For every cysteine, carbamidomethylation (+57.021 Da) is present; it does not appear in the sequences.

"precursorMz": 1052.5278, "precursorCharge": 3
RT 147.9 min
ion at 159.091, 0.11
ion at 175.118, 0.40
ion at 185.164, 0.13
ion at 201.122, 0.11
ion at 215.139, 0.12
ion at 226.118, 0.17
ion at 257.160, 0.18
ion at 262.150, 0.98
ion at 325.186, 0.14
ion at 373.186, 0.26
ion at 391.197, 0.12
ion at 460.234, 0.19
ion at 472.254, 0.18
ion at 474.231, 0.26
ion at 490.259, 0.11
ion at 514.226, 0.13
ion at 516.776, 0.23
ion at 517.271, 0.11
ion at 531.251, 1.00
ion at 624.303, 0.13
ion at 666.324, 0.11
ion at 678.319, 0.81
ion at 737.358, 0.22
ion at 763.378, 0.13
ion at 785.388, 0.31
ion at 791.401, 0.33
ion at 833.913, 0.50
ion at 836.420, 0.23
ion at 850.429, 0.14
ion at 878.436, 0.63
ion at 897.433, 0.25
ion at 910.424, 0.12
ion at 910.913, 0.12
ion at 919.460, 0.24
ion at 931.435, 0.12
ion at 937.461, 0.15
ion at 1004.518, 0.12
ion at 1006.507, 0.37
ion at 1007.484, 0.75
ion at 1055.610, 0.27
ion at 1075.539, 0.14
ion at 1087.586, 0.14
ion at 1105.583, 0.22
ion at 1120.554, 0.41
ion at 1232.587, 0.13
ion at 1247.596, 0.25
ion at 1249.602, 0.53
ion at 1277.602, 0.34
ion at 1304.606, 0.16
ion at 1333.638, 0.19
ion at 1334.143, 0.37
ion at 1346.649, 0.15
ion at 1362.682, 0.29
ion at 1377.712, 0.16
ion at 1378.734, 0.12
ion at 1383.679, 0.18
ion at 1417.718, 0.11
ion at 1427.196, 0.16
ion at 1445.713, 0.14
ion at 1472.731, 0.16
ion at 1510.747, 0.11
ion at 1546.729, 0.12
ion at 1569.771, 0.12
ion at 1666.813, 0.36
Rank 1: GVFSVLCSRPENVSNFLEIESLFGPDSR
Conf.: 0.90
Mods: only the fixed ones | Formula: C139H215N37O45S | Calculated monoisotopic mass: 3154.5393 Da
Annotated peaks: y5 531.251; y2 262.150; y6 678.319; y9 1007.484; y8 878.436; y11 1249.602; y10 1120.554; y1 175.118; b9 1006.507; y23(2+) M+1 1334.143; y7 791.401; y12 1362.682; y4 474.231; b4-H2O 373.186; b16(2+) 897.433; y23(2+) 1333.638; b5-H2O 472.254; b12 1346.649; b13 1445.713; y5-NH3 514.226; b7 763.378; b4 391.197; b5 490.259; a13 1417.718; int(SL) 201.122

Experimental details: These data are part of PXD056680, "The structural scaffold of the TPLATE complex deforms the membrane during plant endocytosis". The sample originates from Arabidopsis thaliana. The enzyme used for digestion was trypsin.